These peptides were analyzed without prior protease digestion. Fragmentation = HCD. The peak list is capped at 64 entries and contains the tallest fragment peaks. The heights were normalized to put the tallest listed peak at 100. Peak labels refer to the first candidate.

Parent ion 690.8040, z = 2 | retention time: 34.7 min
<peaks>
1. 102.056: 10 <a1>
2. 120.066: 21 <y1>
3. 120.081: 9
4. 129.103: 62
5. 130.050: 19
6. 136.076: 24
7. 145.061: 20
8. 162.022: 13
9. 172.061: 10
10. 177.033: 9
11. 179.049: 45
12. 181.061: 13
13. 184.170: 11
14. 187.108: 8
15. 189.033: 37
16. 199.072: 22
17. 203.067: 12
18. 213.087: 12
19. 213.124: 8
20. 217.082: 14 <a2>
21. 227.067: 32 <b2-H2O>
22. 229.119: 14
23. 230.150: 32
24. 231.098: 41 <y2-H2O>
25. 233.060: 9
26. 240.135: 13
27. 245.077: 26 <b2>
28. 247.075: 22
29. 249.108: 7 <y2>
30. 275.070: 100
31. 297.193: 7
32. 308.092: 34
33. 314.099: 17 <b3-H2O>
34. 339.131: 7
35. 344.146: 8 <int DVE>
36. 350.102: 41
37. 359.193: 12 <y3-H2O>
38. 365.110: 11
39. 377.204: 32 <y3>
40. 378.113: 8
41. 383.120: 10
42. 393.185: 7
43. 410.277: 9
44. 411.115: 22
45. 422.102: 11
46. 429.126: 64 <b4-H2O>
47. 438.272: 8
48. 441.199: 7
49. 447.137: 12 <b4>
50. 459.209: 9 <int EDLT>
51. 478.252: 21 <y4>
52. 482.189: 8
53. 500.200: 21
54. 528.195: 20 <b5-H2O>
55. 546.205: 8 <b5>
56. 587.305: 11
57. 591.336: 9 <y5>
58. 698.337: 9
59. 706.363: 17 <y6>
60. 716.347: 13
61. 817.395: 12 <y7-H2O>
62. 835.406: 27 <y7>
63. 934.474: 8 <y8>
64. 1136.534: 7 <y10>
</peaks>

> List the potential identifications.
EDSDVEDLTKET
Match confidence: 0.99
Alternatives: none

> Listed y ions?
y1, y2, y3, y4, y5, y6, y7, y8 and y10.